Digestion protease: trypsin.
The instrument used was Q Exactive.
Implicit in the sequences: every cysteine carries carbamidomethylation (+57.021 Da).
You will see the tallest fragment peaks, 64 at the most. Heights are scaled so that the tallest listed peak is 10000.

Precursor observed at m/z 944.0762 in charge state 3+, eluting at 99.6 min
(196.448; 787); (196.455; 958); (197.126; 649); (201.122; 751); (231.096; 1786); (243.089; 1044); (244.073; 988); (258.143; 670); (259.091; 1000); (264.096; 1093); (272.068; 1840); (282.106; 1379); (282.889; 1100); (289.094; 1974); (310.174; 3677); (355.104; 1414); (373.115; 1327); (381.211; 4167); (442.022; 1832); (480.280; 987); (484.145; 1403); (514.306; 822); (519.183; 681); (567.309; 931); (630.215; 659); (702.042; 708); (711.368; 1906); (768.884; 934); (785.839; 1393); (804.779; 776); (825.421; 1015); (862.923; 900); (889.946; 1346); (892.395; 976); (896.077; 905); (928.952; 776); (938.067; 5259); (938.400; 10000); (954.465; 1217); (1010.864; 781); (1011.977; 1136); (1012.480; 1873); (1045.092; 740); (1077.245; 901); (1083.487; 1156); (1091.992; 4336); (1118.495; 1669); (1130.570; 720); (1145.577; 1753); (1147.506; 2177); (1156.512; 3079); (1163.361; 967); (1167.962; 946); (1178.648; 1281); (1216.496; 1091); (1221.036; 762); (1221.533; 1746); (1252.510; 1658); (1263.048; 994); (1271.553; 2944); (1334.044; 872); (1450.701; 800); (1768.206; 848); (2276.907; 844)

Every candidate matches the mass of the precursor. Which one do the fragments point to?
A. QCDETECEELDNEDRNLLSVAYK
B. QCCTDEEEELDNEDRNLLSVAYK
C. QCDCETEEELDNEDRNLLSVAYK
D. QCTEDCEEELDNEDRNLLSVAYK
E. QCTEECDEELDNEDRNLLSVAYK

QCTEECDEELDNEDRNLLSVAYK, labeled E.

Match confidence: 0.99
Assignments: 201.122 internal LS; 231.096 internal TE; 258.143 internal SVA; 259.091 internal EE; 272.068 b2-NH3; 289.094 b2; 310.174 y2; 373.115 b3-NH3; 381.211 y3; 480.280 y4; 519.183 b4; 567.309 y5; 630.215 b5-H2O; 711.368 y12^2+; 768.884 y13^2+; 825.421 y14^2+; 889.946 y15^2+; 938.067 p-H2O^3+; 938.400 p-NH3^3+; 954.465 y16^2+; 1010.864 b16-NH3^2+; 1011.977 y17^2+; 1012.480 y17^2+ iso1; 1083.487 y18-NH3^2+; 1091.992 y18^2+; 1147.506 y19-H2O^2+; 1156.512 y19^2+; 1163.361 b9-H2O; 1178.648 y10; 1216.496 b20-H2O^2+; 1221.036 y20^2+; 1221.533 y20^2+ iso1; 1252.510 b21-NH3^2+; 1263.048 y21-NH3^2+; 1271.553 y21^2+; 1334.044 b22-NH3^2+